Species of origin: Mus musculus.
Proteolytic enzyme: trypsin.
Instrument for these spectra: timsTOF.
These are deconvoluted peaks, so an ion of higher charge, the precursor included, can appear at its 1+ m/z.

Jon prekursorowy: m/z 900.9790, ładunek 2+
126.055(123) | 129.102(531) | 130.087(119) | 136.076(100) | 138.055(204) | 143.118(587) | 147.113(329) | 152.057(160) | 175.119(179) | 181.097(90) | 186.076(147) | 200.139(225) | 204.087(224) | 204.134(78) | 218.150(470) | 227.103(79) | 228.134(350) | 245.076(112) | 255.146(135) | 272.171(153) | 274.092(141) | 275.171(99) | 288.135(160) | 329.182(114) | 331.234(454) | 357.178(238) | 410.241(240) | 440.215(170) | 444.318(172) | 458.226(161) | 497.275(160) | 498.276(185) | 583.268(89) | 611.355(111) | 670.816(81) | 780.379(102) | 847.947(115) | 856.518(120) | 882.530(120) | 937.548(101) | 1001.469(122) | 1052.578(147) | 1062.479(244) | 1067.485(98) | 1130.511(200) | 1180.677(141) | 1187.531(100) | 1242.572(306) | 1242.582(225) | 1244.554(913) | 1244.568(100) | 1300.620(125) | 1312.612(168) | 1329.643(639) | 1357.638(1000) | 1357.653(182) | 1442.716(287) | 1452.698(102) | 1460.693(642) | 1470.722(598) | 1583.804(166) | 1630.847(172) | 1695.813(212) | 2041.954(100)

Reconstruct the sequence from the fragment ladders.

For the precursor at m/z 900.9790 in charge state 2+, the neutral mass is 1799.943 Da.

y series read C-terminus first; origin at water plus a proton (19.018):
y1 147.113: +128.095 = K
y2 218.150: +71.037 = A
y3 331.234: +113.084 = L/I
y4 444.318: +113.084 = L/I
y(n) 937.548: +493.230 = a gap that this step does not resolve
y(n) 1052.578: +115.030 = D
y(n) 1180.677: +128.099 = K
y(n) 1630.847: +450.170 = a gap that this step does not resolve
Gap between the last y ion and the whole peptide (MH+): 170.10 = L/I with the terminal +57.02

b ions read from the N-terminal end; the starting point is a proton (1.007):
b2 228.134: +227.127 = a gap consistent with A + R, or L/I + N, or Q + V
b3 357.178: +129.044 = E
b4 458.226: +101.048 = T
b(n) 1001.469: +543.243 = a gap that this step does not resolve
b(n) 1130.511: +129.042 = E
b(n) 1244.554: +114.043 = N
b(n) 1357.638: +113.084 = L/I
b(n) 1470.722: +113.084 = L/I
b(n) 1583.804: +113.082 = L/I
Delta mass, final b ion to full peptide (MH+ minus water): 199.14 = a gap consistent with A + K

Joining the ladders at b 228.134 and y 1630.847: 57.02 = G
Joining the ladders at b 458.226 and y 1180.677: 163.06 = Y
Joining the ladders at b 1001.469 and y 937.548: 137.06 = H

Answer: the peptide is [Carbamidomethyl]-LGETYKDHENIIIAK, with calculated mass 1799.942 Da. Caveat: nothing in these steps tells L from I.

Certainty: 0.90
Peak identities:
- 129.102: y1-H2O
- 130.087: y1-NH3
- 136.076: Y immonium
- 143.118: a1
- 147.113: y1
- 200.139: a2
- 218.150: y2
- 228.134: b2
- 329.182: a3
- 331.234: y3
- 357.178: b3
- 440.215: b4-H2O
- 444.318: y4
- 458.226: b4
- 670.816: b11-NH3^2
- 937.548: y8
- 1001.469: b8
- 1052.578: y9
- 1130.511: b9
- 1180.677: y10
- 1244.554: b10
- 1329.643: a11
- 1357.638: b11
- 1470.722: b12
- 1583.804: b13
- 1630.847: y14